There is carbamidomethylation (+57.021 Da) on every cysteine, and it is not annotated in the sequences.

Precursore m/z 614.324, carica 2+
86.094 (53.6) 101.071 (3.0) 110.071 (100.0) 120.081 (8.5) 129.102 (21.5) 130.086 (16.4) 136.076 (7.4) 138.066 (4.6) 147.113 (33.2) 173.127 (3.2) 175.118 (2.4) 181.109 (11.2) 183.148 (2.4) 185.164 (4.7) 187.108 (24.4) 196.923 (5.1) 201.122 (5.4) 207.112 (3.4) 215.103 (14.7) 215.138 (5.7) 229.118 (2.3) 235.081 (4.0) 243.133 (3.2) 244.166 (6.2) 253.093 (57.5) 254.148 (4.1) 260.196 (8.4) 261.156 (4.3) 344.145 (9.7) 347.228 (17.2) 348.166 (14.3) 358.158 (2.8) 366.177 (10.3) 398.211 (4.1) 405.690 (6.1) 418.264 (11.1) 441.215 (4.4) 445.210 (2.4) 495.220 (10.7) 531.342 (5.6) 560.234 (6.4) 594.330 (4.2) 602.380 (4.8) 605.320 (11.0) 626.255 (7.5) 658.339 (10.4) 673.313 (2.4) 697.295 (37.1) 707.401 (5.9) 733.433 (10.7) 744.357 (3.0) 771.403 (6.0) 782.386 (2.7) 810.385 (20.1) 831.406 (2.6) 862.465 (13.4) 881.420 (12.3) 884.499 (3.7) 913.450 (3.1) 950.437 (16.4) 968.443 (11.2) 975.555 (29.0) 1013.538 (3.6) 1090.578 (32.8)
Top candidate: HDLEMALASIK (0.99)
Modifications: none; Molecular formula: C53H90N14O17S; Bonds covered: 10 of 10; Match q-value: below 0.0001; Protein match: Uncharacterized protein (SMACR_03465, A0A8S8ZXP4); Protein positions: 1174-1184; Taxon: Sordaria macrospora
Annotated peaks: 110.071 Imm-H, 253.093 b2, 86.094 Imm-L/I, 697.295 b6, 147.113 y1, 1090.578 y10, 975.555 y9, 129.102 y1-H2O, 810.385 b7, 347.228 y3, 130.086 y1-NH3, 950.437 b9-H2O, 348.166 b3-H2O, 862.465 y8, 881.420 b8, 968.443 b9, 418.264 y4, 605.320 parent-H2O²⁺, 733.433 y7, 495.220 b4, 366.177 b3, 260.196 y2, 626.255 b5, 405.690 b7²⁺, 215.138 int(LE-CO), 531.342 y5, 201.122 int(SI), 602.380 y6, 441.215 b8²⁺, 235.081 b2-H2O, 243.133 int(LE), 173.127 int(SI-CO), 358.158 int(DLE), 782.386 a7, 445.210 int(LEMA), 229.118 int(DL)

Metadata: The biological source of the sample is Sordaria macrospora. Experimental condition: strain: R19027 (wild type); genotype: wild type; genome: PRJNA391581; material: mycelium; time: 7 days; medium: BMM liquid medium; method: trypsin digestion, pH 8. The proteins underwent trypsin digestion.